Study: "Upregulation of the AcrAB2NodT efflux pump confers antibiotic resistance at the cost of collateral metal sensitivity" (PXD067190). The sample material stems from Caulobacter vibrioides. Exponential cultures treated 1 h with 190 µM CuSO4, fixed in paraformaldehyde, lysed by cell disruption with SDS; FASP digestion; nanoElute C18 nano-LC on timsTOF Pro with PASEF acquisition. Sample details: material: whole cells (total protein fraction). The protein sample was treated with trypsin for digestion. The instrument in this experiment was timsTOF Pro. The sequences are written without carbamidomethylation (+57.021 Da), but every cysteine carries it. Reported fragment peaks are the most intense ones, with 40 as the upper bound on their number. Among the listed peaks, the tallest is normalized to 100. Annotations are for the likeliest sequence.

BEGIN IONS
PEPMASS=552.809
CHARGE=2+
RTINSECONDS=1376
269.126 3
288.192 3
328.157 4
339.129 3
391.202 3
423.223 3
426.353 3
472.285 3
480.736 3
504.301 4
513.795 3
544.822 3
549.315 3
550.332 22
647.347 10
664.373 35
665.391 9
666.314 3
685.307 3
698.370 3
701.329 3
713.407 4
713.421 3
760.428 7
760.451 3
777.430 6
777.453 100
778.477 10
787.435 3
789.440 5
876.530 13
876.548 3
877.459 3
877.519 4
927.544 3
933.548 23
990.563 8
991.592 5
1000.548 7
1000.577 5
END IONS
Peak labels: 550.332 -> y(4); 664.373 -> y(5) +N; 777.453 -> y(6) +L; 876.530 -> y(7) +V; 933.548 -> y(8) +G; 990.563 -> y(9) +G; 328.157 -> b(4); 647.347 -> y(5)-NH3; 760.428 -> y(6)-NH3; 701.329 -> b(7)-NH3
Top candidate: NGGVLNYVLR
ID confidence: 0.99
Mods: none
Molecular formula: C49H81N15O14
Calculated monoisotopic mass: 1103.6087 Da
Matched intensity: 66%
Measured neutral mass: 1103.603 Da
Residues whose order the peaks leave open: Y7-R10